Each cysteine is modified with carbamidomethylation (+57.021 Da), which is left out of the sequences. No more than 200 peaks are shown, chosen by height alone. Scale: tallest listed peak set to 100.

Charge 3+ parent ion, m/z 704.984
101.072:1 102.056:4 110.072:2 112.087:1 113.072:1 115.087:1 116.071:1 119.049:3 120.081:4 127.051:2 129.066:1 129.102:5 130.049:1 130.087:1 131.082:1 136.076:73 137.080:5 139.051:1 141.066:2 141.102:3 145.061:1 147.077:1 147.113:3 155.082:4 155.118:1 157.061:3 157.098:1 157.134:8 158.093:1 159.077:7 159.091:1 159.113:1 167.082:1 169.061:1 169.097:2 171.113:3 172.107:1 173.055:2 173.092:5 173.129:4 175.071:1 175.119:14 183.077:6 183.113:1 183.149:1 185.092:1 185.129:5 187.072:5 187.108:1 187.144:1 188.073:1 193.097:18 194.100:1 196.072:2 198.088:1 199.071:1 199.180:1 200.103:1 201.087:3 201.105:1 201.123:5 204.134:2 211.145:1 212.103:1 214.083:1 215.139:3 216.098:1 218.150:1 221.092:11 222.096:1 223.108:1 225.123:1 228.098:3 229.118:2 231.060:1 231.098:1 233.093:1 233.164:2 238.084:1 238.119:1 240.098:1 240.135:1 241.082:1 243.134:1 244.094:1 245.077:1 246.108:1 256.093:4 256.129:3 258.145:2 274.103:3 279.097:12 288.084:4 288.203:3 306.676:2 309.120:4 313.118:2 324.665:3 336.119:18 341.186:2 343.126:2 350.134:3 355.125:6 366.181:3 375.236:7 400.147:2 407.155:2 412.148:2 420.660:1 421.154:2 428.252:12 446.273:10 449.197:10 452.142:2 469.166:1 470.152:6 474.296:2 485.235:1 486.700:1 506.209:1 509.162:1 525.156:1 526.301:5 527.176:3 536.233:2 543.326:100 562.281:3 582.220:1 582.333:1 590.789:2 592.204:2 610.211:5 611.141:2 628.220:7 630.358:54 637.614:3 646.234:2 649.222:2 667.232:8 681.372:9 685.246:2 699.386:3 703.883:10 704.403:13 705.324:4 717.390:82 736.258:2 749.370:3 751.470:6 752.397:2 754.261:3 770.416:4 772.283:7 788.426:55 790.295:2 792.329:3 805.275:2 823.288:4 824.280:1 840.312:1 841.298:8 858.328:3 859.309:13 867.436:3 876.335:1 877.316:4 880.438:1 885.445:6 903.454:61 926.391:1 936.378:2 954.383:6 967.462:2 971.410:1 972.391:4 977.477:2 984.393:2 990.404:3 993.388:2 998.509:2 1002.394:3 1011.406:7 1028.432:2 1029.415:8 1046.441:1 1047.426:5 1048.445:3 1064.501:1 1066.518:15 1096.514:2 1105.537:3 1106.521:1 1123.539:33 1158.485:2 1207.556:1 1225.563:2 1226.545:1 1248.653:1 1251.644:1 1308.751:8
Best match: Q(deam)AGDDGTGSSLGYDASSPASLR, high
Mods: deamidation on Q1; Molecular formula: C85H133N25O38; Calculated mass: 2111.9243 Da; Explained intensity: 73%; Bond coverage: 14 of 21; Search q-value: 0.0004; Organism: Trypanosoma brucei; Precursor neutral mass: 2111.930 Da
Interpreted peaks: 101.072 AG-CO internal, 102.056 a1, 112.087 imm. R-NH3, 127.051 GS-H2O internal, 129.066 AG internal, 131.082 GT-CO internal, 136.076 imm. Y, 137.080 imm. Y 13C, 141.066 GT-H2O internal, 141.102 PA-CO internal, 145.061 GS internal, 147.077 SS-CO internal, 157.061 SS-H2O internal, 157.098 SP-CO internal, 158.093 y1-NH3, 159.077 GT internal, 167.082 SP-H2O internal, 169.097 PA internal, 171.113 LG internal, 173.055 GD internal, 173.092 a2, 173.129 SL-CO internal, 175.071 SS internal, 175.119 y1, 183.077 b2-H2O, 183.113 SL-H2O internal, 185.092 SP internal, 187.072 DA internal, 188.073 DA internal 13C, 193.097 GY-CO internal, 194.100 GY-CO internal 13C, 198.088 GTG-H2O internal, 201.087 b2, 201.123 SL internal, 216.098 GTG internal, 221.092 GY internal, 222.096 GY internal 13C, 228.098 TGS-H2O internal, 231.060 DD internal, 238.119 SPA-H2O internal, 240.098 b3-H2O, 240.135 SLG-H2O internal, 241.082 b3-NH3, 244.094 AGD internal, 246.108 TGS internal, 256.093 DGT-H2O internal, 256.129 SPA internal, 258.145 SLG internal, 274.103 DGT internal, 279.097 YD internal, 288.084 GDD internal, 288.203 y2, 306.676 y6-H2O^2, 336.119 GYD internal, 350.134 YDA internal, 355.125 b4-H2O, 375.236 y3, 407.155 GYDA internal, 446.273 y4, 470.152 b5-H2O, 526.301 y5-NH3, 527.176 b6-H2O, 543.326 y5, 628.220 b7-H2O, 630.358 y6, 646.234 b7, 685.246 b8-H2O, 717.390 y7, 770.416 y8-H2O, 772.283 b9-H2O, 788.426 y8, 859.309 b10-H2O, 877.316 b10, 885.445 y9-H2O, 903.454 y9, 972.391 b11-H2O, 990.404 b11, 1029.415 b12-H2O, 1047.426 b12, 1066.518 y10, 1105.537 y11-H2O, 1106.521 y11-NH3, 1123.539 y11

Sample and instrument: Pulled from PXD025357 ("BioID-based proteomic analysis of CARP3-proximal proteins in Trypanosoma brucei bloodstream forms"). Origin (species): Trypanosoma brucei. Sample details: material: cells; time: bloodstream form. The sample was digested using trypsin. Instrument: Q Exactive. Charge deconvolution was applied to those fragments whose charge was readable.